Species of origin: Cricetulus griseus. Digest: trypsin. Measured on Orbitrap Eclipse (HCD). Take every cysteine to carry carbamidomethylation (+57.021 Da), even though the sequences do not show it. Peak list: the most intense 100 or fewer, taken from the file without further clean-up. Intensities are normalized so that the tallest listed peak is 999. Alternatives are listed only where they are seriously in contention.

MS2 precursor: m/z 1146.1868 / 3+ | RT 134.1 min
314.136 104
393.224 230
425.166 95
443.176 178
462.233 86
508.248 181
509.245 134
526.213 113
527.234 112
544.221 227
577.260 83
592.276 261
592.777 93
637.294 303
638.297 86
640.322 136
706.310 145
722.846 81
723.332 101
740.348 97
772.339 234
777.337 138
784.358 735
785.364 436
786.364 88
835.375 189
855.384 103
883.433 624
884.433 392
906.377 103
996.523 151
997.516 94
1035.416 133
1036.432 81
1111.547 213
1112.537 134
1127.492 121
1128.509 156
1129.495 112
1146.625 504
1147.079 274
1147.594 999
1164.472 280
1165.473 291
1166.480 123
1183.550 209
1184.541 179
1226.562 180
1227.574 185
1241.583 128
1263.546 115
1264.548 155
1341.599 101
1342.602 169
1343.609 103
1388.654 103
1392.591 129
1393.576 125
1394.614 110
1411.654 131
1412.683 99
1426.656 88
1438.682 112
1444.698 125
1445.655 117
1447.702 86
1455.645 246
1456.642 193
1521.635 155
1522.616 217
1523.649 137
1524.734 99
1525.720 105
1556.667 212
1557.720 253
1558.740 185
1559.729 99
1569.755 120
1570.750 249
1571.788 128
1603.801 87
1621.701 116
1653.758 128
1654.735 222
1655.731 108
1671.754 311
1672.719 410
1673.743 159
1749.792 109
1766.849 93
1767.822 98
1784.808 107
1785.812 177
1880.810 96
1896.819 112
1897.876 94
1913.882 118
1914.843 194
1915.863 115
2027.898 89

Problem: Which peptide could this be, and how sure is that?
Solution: LEHEVFDAGELFGIMQVEEVEEEAEDEASR [probable]

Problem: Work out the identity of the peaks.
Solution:
  1165.473 y10 13C
  1164.472 y10
  1455.645 y26-H2O++
  1128.509 b20-NH3++
  1264.548 y11 13C
  1521.635 y13
  706.310 y6
  777.337 y7
  509.245 b4
  1035.416 y9
  1392.591 y12
  1653.758 y29-NH3++
  1444.698 b13
  1166.480 y10 13C2
  1127.492 b10
  1263.546 y11
  906.377 y8
  1341.599 y24++
  1426.656 b13-H2O
  462.233 y4
  577.260 y5
  722.846 b13++

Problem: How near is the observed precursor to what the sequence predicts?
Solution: The deviation from the calculated m/z of 1146.1840 is +2.5 ppm.